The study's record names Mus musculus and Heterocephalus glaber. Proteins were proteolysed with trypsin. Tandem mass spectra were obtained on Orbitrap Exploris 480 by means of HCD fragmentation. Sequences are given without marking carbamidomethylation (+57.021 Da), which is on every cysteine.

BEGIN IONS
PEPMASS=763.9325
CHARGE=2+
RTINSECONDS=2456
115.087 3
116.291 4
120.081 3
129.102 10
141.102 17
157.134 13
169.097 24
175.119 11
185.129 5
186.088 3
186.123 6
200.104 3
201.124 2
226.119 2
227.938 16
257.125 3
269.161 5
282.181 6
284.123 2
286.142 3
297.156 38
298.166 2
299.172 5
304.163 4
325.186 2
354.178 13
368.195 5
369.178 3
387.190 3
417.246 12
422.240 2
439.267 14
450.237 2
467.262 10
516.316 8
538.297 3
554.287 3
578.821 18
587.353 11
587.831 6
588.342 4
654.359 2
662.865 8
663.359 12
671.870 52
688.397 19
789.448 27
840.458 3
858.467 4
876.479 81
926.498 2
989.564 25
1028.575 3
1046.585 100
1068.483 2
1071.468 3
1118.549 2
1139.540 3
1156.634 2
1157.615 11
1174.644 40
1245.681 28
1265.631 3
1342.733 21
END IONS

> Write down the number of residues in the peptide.
15 residues in total.

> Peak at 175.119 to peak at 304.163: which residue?
The observed gap, 129.044, agrees with the residue mass of glutamate (E), 129.043.

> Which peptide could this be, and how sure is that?
ALPAQGLSTTAVLER
ID confidence: near certain, 99%
Next best: -

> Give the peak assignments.
m/z 141.102: internal PA-CO
m/z 157.134: a2
m/z 169.097: internal PA
m/z 175.119: y1
m/z 185.129: b2
m/z 186.088: internal QG
m/z 200.104: internal AQ
m/z 201.124: internal LS
m/z 257.125: internal AQG
m/z 282.181: b3
m/z 297.156: internal PAQ
m/z 299.172: internal QGL
m/z 304.163: y2
m/z 354.178: internal PAQG
m/z 417.246: y3
m/z 467.262: internal PAQGL
m/z 516.316: y4
m/z 538.297: b6
m/z 578.821: y11-H2O^2
m/z 587.353: y5
m/z 587.831: y11^2
m/z 662.865: y13-H2O^2
m/z 663.359: y13-NH3^2
m/z 671.870: y13^2
m/z 688.397: y6
m/z 789.448: y7
m/z 858.467: y8-H2O
m/z 876.479: y8
m/z 989.564: y9
m/z 1028.575: y10-H2O
m/z 1046.585: y10
m/z 1156.634: y11-H2O
m/z 1157.615: y11-NH3
m/z 1174.644: y11
m/z 1245.681: y12
m/z 1342.733: y13

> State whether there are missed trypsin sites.
No site was missed.

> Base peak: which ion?
The ion observed at m/z 1046.585 is y10. It represents the last 10 residues (GLSTTAVLER), charge 1+.

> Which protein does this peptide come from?
Sphingosine-1-phosphate lyase 1 (SGPL1, A0A0P6JW87, Heterocephalus glaber), residues 115 to 129; the same sequence is also encoded elsewhere (other genes: 1).